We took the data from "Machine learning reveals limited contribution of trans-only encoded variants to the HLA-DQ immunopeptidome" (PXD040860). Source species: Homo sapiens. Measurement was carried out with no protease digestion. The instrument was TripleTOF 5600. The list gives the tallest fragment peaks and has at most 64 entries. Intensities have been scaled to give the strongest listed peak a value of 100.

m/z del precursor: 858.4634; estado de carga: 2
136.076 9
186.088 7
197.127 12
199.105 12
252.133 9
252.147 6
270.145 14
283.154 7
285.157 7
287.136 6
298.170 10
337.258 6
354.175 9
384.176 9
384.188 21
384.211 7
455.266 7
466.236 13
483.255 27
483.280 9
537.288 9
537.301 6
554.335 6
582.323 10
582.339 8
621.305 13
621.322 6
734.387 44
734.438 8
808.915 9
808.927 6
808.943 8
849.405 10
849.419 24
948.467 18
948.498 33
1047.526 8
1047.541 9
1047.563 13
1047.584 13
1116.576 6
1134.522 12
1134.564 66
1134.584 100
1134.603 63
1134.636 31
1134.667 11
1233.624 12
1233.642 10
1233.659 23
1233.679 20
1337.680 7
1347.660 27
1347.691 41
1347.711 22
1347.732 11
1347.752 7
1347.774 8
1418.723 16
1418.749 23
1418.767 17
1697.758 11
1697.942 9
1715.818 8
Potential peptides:
* VPTANVSVVDLTCRLE	near certain
Calculated monoisotopic mass: 1714.8924 Da | Precursor mass error: +11.6 ppm | Explained intensity: 43% | From protein: Glyceraldehyde-3-phosphate dehydrogenase (GAPDH, P04406) | Observed mass: 1714.912 Da
Fragment ions: 197.127 [b2]; 252.133 [PTA-H2O internal]; 270.145 [PTA internal]; 285.157 [ANV internal]; 287.136 [TAN internal]; 298.170 [b3]; 384.188 [PTAN internal]; 455.266 [a5]; 466.236 [b5-NH3]; 483.255 [b5]; 554.335 [a6]; 582.323 [b6]; 621.305 [y5]; 734.387 [y6]; 808.915 [y15^2+]; 849.419 [y7]; 948.467 [y8]; 1047.541 [y9]; 1116.576 [y10-H2O]; 1134.584 [y10]; 1233.659 [y11]; 1347.691 [y12]; 1418.723 [y13]